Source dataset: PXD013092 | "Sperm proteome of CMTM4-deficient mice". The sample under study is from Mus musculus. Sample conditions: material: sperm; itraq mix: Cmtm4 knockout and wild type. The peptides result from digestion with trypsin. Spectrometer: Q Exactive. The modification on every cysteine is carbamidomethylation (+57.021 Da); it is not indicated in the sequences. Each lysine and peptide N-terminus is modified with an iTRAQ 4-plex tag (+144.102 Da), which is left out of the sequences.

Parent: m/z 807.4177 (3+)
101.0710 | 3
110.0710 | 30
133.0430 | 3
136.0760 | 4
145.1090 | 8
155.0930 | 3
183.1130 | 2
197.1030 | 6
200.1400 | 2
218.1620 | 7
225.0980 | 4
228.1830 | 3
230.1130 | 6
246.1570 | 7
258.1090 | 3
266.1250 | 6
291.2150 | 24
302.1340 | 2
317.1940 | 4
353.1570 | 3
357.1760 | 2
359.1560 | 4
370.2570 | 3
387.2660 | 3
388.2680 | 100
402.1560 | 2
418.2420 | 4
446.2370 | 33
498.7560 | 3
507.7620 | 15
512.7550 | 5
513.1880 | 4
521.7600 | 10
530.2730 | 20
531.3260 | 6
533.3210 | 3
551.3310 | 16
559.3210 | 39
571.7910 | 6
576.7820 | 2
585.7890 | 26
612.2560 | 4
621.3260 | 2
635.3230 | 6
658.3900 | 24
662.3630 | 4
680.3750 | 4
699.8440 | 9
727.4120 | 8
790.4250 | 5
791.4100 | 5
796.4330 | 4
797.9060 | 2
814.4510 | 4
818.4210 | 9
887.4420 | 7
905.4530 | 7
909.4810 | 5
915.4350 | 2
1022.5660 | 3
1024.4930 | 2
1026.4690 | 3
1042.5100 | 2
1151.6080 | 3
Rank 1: TAELVCSHQVELTQEYPK (prob. 99%)
Monoisotopic mass: 2419.2297 Da
Matched intensity: 84%
Bonds covered: 16 of 17
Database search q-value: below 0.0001
Taxon: Mus musculus
Annotation:
| m/z | ion |
|---|---|
| 291.2150 | y1 |
| 388.2680 | y2 |
| 551.3310 | y3 |
| 680.3750 | y4 |
| 909.4810 | y6 |
| 1022.5660 | y7 |
| 1151.6080 | y8 |
| 246.1570 | b1 |
| 317.1940 | b2 |
| 446.2370 | b3 |
| 559.3210 | b4 |
| 658.3900 | b5 |
| 818.4210 | b6 |
| 905.4530 | b7 |
| 1042.5100 | b8 |
| 521.7600 | b8++ |
| 585.7890 | b9++ |
| 635.3230 | b10++ |
| 699.8440 | b11++ |
| 370.2570 | y2-H2O |
| 533.3210 | y3-H2O |
| 662.3630 | y4-H2O |
| 790.4250 | y5-H2O |
| 791.4100 | y5-NH3 |
| 887.4420 | b7-H2O |
| 1024.4930 | b8-H2O |
| 512.7550 | b8-H2O++ |
| 576.7820 | b9-H2O++ |
| 797.9060 | b13-H2O++ |
| 218.1620 | a1 |
| 418.2420 | a3 |
| 531.3260 | a4 |
| 197.1030 | int. SH-CO |
| 225.0980 | int. SH |
| 230.1130 | int. TQ |
| 258.1090 | int. QE |
| 266.1250 | int. HQ |
| 353.1570 | int. SHQ |
| 357.1760 | int. QVE |
| 359.1560 | int. TQE |
| 513.1880 | int. CSHQ |
| 101.0710 | immonium Q |
| 110.0710 | immonium H |
| 133.0430 | immonium C(cam) |
| 136.0760 | immonium Y |
| 145.1090 | tag ion |